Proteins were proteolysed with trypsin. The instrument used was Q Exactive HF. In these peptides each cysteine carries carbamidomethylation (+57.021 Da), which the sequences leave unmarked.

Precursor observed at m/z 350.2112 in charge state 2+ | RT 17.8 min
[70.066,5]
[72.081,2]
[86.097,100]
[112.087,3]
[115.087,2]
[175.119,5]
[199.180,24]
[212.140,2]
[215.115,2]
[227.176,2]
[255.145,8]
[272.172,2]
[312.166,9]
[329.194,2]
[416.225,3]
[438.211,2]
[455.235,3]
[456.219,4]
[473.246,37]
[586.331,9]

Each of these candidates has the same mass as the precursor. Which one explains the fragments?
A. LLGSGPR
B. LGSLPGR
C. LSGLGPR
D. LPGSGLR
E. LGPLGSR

Pick A, LLGSGPR.

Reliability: near certain
Peak annotations: 175.119 -> y1 +R, 272.172 -> y2 +P, 329.194 -> y3 +G, 416.225 -> y4 +S, 473.246 -> y5 +G, 586.331 -> y6 +L, 227.176 -> b2 +LL, 255.145 -> y2-NH3, 312.166 -> y3-NH3, 455.235 -> y5-H2O, 456.219 -> y5-NH3, 199.180 -> a2, 70.066 -> immonium P, 86.097 -> immonium L/I, 112.087 -> immonium R-NH3